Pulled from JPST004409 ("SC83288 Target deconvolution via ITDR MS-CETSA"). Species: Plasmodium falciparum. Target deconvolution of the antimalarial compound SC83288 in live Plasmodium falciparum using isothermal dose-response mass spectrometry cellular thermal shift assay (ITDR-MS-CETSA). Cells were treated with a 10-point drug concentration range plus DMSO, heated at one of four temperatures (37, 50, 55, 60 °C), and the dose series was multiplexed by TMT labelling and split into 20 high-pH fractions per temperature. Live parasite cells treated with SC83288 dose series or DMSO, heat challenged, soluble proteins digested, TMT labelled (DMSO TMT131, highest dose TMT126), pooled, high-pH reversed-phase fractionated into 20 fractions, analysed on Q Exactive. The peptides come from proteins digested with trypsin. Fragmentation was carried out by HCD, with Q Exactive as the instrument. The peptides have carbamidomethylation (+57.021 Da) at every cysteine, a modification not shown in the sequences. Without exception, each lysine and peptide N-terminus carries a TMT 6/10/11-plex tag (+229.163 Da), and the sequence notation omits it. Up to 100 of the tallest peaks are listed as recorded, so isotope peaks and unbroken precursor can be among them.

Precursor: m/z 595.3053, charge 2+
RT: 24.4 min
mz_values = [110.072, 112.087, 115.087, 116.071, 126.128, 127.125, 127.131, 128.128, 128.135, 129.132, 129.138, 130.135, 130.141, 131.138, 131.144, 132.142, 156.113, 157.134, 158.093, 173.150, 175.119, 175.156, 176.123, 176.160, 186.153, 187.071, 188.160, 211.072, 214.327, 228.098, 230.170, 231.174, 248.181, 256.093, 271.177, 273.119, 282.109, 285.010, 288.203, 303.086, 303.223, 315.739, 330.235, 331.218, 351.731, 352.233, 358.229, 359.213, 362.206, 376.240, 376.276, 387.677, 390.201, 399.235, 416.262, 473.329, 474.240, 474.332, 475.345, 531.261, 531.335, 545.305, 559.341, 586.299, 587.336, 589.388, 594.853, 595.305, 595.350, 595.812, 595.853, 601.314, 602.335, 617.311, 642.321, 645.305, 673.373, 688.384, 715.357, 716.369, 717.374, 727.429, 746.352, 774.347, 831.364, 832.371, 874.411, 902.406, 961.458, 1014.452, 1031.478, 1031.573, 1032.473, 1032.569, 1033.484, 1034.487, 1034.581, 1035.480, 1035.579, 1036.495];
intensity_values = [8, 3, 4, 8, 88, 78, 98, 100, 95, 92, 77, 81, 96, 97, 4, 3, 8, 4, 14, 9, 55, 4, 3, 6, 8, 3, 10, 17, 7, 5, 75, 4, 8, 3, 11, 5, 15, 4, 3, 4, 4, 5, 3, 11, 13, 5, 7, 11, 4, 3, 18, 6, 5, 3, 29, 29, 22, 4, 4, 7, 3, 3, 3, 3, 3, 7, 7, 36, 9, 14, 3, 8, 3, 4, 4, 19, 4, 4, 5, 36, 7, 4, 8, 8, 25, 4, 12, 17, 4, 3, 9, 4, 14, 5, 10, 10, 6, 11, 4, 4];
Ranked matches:
* EDGNEGALR (near certain)
PTMs: only the fixed ones; Molecular formula: C45[13C]4H81N14[15N]O19; Monoisotopic mass: 1188.5938 Da; Error: +1.9 ppm; Protein: DNA-directed RNA polymerase subunit (PF3D7_0318200, O77375); Location: 1707-1715; Organism: Plasmodium falciparum
Peak annotations: immonium R-NH3 at 112.087, reporter at 126.128, reporter at 127.125, reporter at 127.131, reporter at 128.128, reporter at 128.135, reporter at 129.132, reporter at 129.138, reporter at 130.135, reporter at 130.141, reporter at 131.138, reporter at 131.144, reporter isotope at 132.142, y1-NH3 at 158.093, y1 at 175.119, y1 isotope at 176.123, whole tag at 230.170, whole tag isotope at 231.174, y2-NH3 at 271.177, y2 at 288.203, a1 at 331.218, b1 at 359.213, y4-NH3 at 399.235, y4 at 416.262, b2 at 474.240, b3 at 531.261, y5 at 545.305, precursor-H2O++ at 586.299, precursor++ at 595.305, precursor++ isotope at 595.812, a4 at 617.311, y6-NH3 at 642.321, b4 at 645.305, y7 at 716.369, y7 isotope at 717.374, a5 at 746.352, b5 at 774.347, b6 at 831.364, b6 isotope at 832.371, a7 at 874.411, b7 at 902.406